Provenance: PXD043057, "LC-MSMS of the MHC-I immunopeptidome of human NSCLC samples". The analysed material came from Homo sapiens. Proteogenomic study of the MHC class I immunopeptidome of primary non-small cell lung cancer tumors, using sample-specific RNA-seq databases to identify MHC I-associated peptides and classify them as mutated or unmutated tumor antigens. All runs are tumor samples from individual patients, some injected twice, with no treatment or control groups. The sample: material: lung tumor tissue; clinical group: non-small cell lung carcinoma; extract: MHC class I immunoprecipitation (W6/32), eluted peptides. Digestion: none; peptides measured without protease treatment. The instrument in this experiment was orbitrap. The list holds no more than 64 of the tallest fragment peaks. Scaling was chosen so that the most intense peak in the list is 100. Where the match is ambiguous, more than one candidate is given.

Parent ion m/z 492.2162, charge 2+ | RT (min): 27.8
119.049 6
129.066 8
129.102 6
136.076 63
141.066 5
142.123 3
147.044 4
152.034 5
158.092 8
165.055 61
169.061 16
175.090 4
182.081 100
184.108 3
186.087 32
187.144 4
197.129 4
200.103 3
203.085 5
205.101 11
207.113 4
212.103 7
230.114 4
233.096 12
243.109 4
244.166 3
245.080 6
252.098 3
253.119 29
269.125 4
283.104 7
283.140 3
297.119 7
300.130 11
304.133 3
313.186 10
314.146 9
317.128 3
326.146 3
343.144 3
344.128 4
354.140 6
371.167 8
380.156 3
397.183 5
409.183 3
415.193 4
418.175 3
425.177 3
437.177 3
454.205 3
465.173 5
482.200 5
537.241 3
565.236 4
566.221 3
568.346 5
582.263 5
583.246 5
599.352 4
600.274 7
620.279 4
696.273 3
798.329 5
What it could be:
#1 GQNAQTMAY (confidence 99%)
Modified residues: none | Molecular formula: C40H62N12O15S | Calculated mass: 982.4178 Da | Intensity explained: 62% | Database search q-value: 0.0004 | Protein match: Cold shock domain-containing protein E1 (CSDE1, O75534) | Taxon: Homo sapiens | Measured neutral mass: 982.418 Da | Order taken from the database: G1-Q2, Q5-T6
Identified fragments: 136.08: Y immonium; 158.09: a2; 169.06: b2-17; 175.09: internal-MA-28; 182.08: y1; 186.09: b2; 200.10: internal-AQ; 203.09: internal-MA; 205.10: internal-TM-28; 212.10: internal-QT-18; 230.11: internal-QT; 233.10: internal-TM; 243.11: internal-QN; 253.12: y2; 283.10: b3-17; 300.13: b3; 304.13: internal-TMA; 314.15: internal-QNA; 354.14: b4-17; 371.17: b4; 415.19: internal-NAQT; 482.20: b5-17; 582.26: b6-18; 583.25: b6-17; 600.27: b6